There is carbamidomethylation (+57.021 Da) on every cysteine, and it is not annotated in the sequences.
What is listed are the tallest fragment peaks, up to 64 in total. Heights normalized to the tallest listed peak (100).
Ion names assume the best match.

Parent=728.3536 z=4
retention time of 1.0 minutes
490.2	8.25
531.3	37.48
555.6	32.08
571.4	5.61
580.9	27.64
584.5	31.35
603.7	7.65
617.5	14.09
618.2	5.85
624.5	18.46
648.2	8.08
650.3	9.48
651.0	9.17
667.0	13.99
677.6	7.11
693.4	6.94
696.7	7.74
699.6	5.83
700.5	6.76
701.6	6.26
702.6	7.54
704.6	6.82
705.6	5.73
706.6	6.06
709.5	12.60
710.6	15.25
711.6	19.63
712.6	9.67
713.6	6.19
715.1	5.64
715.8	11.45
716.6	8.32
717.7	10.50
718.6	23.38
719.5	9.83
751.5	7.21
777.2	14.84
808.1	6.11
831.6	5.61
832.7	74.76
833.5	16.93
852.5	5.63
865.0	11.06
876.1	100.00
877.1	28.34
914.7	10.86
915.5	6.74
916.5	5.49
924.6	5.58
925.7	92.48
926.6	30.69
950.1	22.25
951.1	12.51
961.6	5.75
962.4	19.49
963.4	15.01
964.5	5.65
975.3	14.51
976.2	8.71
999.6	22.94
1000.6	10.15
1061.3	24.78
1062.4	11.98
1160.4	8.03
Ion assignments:
mz,ion
624.5,y6
677.6,y13++
832.7,y16++
555.6,y16+++
876.1,y17++
584.5,y17+++
925.7,y18++
617.5,y18+++
975.3,y19++
490.2,b4
648.2,b6
777.2,b7
962.4,b9
1061.3,b10
531.3,b10++
1160.4,b11
963.4,b9 isotope
1062.4,b10 isotope
Likeliest peptide: ACEESAEGQVVSPVNFNSPGQVVIAGHK
P(correct): 90%
Observed mass: 2909.385 Da; Order not fixed by the main ion series: A1-E4, S5-A6, G8-Q9, P13-N15, F16-V22, V23-K28

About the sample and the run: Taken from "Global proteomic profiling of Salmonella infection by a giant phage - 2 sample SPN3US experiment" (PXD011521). The peptides come from proteins digested with trypsin. The instrument used was LTQ Orbitrap Velos. The fragment scans are low resolution (about ±0.5 m/z).